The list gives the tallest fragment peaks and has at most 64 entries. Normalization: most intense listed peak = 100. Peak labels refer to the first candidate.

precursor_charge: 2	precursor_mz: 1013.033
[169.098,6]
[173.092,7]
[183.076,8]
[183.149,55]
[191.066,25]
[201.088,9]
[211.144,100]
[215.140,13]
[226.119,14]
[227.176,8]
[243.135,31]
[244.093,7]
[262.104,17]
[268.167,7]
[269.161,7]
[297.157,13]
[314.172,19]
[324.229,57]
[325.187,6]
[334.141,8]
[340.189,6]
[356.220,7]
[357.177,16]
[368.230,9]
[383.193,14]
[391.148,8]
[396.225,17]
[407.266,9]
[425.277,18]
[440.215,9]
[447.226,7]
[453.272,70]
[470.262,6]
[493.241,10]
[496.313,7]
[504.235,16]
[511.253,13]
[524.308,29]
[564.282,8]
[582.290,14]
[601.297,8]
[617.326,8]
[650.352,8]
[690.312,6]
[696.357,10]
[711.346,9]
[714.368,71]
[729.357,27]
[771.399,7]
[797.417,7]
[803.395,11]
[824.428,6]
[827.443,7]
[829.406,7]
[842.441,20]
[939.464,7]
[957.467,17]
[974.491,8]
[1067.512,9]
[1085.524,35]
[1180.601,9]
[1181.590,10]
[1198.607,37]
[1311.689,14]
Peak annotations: y_2 (191.066); y_3 (262.104); y_4 (391.148); y_5 (504.235); y_7 (714.368); b_3 (226.119); b_4 (297.157); b_5 (396.225); b_6 (511.253); b_7 (582.290); b_8 (729.357); b_9 (842.441); b_12 (1198.607); b_13 (1311.689); y_3-18 (244.093); y_7-18 (696.357); b_6-18 (493.241); b_7-18 (564.282); b_8-18 (711.346); b_9-18 (824.428); b_12-18 (1180.601); b_12-17 (1181.590); a_4 (269.161); a_5 (368.230); int. PAV (268.167); int. LEA (314.172); int. LPL (324.229); int. GPAV (325.187); int. DAF (334.141); int. LLE (356.220); int. EQV (357.177); int. PAVD (383.193); int. DAFI (447.226); int. PLLE (453.272); int. IEQV (470.262); int. PLLEA (524.308); int. PAVDAF (601.297)
Hits:
- AGPAVDAFIEQVLPLLEAGD (70%)
- AGPAVDAFIEQLVPLLEAGD (5%)
Neutral mass: 2024.051 Da

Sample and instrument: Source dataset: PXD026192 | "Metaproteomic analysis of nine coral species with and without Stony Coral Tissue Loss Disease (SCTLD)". Experimental condition: organism: Pseudodiploria strigosa; material: coral nubbin (tissue with skeleton). Proteins were digested with trypsin. Source instrument: Orbitrap Fusion Lumos.